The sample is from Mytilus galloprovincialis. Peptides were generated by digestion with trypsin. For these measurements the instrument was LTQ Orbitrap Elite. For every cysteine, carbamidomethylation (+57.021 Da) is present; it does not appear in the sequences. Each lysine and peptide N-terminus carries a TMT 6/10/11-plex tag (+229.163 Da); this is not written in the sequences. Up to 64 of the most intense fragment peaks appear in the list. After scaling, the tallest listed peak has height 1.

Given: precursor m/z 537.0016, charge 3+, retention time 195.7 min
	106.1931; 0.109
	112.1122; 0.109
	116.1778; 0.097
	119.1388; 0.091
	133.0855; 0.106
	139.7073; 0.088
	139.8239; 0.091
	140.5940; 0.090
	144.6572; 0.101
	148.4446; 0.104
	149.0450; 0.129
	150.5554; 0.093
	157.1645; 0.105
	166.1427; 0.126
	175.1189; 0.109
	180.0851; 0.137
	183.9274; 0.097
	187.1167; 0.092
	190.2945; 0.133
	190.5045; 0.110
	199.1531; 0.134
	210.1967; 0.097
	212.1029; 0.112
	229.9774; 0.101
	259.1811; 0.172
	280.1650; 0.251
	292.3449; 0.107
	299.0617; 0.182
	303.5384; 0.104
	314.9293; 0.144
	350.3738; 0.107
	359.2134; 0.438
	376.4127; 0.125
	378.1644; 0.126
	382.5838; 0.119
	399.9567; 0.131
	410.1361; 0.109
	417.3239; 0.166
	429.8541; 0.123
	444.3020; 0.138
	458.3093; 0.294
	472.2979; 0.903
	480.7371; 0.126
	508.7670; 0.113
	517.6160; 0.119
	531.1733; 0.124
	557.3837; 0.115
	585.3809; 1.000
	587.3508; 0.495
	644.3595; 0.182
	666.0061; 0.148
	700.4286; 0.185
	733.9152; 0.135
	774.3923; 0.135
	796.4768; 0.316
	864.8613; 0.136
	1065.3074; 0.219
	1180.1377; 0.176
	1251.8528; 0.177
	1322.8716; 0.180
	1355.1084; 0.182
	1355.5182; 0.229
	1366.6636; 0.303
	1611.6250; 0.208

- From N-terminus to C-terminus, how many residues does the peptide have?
  Length: 12 residues.

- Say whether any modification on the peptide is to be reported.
  No, none.

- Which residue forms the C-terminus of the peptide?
  The residue is arginine (R).

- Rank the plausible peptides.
  EIIPNILEAIVR (prob. 99%)

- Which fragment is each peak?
  175.1189: y1+
359.2134: b1+
444.3020: a2+
458.3093: y4+
472.2979: b2+
557.3837: a3+
585.3809: b3+
587.3508: y5+
700.4286: y6+
796.4768: b5+

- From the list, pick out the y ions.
  y1, y4, y5 and y6.

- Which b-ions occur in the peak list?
  b1, b2, b3 and b5.

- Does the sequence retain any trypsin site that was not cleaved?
  None present.

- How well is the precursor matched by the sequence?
  Calculated m/z: 537.0011; error: +1.0 ppm.